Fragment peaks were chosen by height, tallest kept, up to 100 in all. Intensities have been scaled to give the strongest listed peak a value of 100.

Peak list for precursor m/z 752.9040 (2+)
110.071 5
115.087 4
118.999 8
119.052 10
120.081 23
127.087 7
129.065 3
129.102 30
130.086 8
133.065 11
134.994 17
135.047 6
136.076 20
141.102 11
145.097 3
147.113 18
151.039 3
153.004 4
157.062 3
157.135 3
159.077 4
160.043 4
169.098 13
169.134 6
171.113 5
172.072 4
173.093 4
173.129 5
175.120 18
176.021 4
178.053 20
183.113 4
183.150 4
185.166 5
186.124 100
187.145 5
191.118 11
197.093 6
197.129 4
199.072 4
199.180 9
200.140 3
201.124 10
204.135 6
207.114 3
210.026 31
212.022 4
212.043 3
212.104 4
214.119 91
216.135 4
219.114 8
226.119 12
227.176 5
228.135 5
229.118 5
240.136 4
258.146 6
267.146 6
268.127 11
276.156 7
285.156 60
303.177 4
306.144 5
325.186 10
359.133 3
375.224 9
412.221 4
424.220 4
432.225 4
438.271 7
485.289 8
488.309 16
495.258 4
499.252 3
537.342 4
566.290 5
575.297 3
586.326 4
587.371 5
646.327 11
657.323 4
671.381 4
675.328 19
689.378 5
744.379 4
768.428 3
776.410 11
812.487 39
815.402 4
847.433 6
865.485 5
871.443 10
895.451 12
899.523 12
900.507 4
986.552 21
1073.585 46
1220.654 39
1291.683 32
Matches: {"NVAFSSSPQVLVEK": "99%"}
PTMs: none; Molecular formula: C67H109N17O22; Calculated mass: 1503.7933 Da; Share of listed intensity explained: 60%; Cleavages seen: 11 of 13; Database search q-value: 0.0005; Protein match: Multifunctional protein URA2 (URA2, P07259); Organism: Saccharomyces cerevisiae; Neutral mass: 1503.793 Da
What each peak is: 186.124 is a2, 214.119 is b2, 285.156 is b3, 1073.585 is y10, 812.487 is y7, 1220.654 is y11, 1291.683 is y12, 129.102 is y1-H2O, 120.081 is immonium F, 986.552 is y9, 147.113 is y1, 488.309 is y4, 226.119 is PQ internal, 899.523 is y8, 268.127 is b3-NH3, 191.118 is AF-CO internal, 325.186 is PQV internal, 201.124 is VE-CO internal, 375.224 is y3, 130.086 is y1-NH3, 219.114 is AF internal, 276.156 is y2, 438.271 is PQVL internal, 267.146 is b3-H2O, 197.093 is b2-NH3, 258.146 is y2-H2O, 229.118 is VE internal, 587.371 is y5, 306.144 is AFS internal, 228.135 is QV internal, 171.113 is VA internal, 432.225 is b4, 412.221 is SPQV internal, 537.342 is PQVLV internal, 200.140 is QV-CO internal

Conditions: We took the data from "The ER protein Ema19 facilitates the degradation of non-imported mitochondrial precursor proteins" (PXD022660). Species in the dataset: Chlamydomonas reinhardtii and Saccharomyces cerevisiae. Sample conditions: material: cell lysate; medium: full medium with 2% glucose; extract: GFP-Trap co-immunoprecipitation, on-bead tryptic digest. Digestion: trypsin. Run on Q Exactive HF. Fragment peaks have been charge-reduced to 1+ wherever their charge could be determined.